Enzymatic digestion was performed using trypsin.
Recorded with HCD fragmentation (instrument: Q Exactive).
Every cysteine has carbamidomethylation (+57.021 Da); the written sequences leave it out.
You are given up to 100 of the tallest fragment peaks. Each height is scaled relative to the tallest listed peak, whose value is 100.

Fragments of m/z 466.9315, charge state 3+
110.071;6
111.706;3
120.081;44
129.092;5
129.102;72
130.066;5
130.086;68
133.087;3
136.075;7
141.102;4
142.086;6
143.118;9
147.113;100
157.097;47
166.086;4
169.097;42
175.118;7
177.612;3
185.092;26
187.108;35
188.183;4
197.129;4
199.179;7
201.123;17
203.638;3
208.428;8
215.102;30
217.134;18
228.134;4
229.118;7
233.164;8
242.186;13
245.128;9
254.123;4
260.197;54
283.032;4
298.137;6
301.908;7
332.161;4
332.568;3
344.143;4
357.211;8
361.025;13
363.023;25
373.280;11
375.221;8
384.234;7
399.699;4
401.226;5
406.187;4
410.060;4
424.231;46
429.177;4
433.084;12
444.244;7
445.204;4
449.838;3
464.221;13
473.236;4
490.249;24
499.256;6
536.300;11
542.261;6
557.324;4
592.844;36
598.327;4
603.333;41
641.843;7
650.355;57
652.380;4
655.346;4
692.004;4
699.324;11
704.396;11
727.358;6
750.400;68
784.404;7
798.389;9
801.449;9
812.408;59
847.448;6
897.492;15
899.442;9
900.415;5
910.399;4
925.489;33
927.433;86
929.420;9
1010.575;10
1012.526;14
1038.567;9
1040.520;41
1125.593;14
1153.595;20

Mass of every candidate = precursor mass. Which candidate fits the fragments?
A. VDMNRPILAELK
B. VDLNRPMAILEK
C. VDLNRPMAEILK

VDLNRPMAEILK, option C.

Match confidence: 99%
Peak identities:
ion	m/z
y1	147.11
y1-18	129.10
y1-17	130.09
y11^2+	650.36
y2	260.20
y10^2+	592.84
a2	187.11
b2	215.10
y2-18	242.19
y3	373.28
y9^2+	536.30
y6	704.40
y7	801.45
y11-17^2+	641.84
internal LNR	384.23
internal DLNR	499.26
internal PMAEI	542.26
y7^2+	401.23
internal PMAE	429.18
b5	598.33
internal PMAEIL	655.35